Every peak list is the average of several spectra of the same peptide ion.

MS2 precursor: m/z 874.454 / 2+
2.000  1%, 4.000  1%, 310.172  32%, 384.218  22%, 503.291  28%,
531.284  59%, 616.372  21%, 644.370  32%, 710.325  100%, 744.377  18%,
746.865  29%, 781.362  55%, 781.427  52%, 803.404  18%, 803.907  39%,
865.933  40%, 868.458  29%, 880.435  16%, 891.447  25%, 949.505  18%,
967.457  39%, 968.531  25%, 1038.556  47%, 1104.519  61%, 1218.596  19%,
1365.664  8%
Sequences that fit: {"AALQFIHSVAPSSEYK": 0.99}
PTMs: none | Chemical formula: C80H122N20O24 | Intensity explained: 84% | Bond coverage: 10 of 15
Assigned peaks: 310.172 [y2]; 384.218 [b4]; 503.291 [a5]; 531.284 [b5]; 616.372 [a6]; 644.370 [b6]; 710.325 [y6]; 746.865 [y13^2+]; 781.362 [y7]; 781.427 [b7]; 803.404 [y14^2+]; 865.933 [precursor-NH3^2+]; 868.458 [b8]; 880.435 [y8]; 949.505 [b9-H2O]; 967.457 [y9]; 1038.556 [b10]; 1104.519 [y10]

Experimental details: The origin of the sample is Zea mays. MS/MS fragmentation: CID.